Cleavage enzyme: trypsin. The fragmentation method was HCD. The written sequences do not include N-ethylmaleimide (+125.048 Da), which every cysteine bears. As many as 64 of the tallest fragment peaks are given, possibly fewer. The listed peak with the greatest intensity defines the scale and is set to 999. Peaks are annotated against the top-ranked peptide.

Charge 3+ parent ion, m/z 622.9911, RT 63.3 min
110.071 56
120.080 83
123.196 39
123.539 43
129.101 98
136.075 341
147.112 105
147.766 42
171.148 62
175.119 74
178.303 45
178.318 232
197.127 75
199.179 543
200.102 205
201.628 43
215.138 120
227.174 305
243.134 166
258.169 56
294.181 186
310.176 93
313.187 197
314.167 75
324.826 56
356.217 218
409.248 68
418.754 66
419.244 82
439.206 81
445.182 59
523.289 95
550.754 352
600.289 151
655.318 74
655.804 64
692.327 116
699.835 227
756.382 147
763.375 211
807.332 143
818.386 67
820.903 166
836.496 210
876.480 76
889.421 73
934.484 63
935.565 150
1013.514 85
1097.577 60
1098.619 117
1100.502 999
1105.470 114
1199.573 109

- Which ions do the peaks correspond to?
  110.071: H immonium
120.080: F immonium
129.101: y1-H2O
147.112: y1
197.127: internal-VP
199.179: a2
200.102: internal-AQ
215.138: internal-LE-CO
227.174: b2
243.134: internal-LE
294.181: y2
313.187: internal-IAQ
356.217: b3
550.754: y9^2
600.289: y10^2
655.318: y11-H2O^2
655.804: y11-NH3^2
699.835: y12^2
756.382: y13^2
820.903: y14^2
889.421: y7
1100.502: y9
1199.573: y10

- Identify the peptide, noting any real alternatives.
  LLEIAQVPNDHVEDFK, 99%

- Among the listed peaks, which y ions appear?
  y1, y2, y7, y9, y10, y12, y13 and y14.